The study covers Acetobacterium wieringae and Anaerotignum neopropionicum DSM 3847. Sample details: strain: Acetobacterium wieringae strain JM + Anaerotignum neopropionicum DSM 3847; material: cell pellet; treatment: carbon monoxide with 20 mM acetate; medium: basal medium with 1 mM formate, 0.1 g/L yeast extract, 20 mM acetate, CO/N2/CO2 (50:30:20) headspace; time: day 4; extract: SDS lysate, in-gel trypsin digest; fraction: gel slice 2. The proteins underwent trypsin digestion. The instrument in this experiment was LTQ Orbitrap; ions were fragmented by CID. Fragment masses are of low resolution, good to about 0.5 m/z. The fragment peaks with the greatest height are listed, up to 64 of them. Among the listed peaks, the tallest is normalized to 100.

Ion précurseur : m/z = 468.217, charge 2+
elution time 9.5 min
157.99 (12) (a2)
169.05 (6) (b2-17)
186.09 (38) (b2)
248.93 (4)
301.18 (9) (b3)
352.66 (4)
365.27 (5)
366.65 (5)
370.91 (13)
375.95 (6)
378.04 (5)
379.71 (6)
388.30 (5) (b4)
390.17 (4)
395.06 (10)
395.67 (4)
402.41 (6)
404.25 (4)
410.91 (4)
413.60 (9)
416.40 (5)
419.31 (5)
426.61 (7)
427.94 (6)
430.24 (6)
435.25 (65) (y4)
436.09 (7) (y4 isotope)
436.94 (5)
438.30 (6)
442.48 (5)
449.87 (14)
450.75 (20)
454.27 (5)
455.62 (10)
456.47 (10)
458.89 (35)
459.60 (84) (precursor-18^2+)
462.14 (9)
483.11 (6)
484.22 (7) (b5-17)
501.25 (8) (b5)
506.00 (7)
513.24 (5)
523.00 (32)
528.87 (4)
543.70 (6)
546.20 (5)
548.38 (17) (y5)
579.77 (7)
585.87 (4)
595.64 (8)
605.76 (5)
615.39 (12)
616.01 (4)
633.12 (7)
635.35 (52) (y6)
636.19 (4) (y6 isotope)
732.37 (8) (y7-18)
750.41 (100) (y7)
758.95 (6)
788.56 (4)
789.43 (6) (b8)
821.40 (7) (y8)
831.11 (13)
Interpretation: NADSIGC[Carbamidomethyl]AK
How sure: secure
Runners-up: none found
Modified residues: carbamidomethylation on C7
Elemental formula: C36H62N12O15S
Share of listed intensity explained: 54%
Backbone bonds with an ion: 6 of 8
Protein match: UPF0210 protein ACWI_17850 (ACWI_17850, A0A1F2PI81)
Position in protein: 178-186
Protein's organism: Acetobacterium wieringae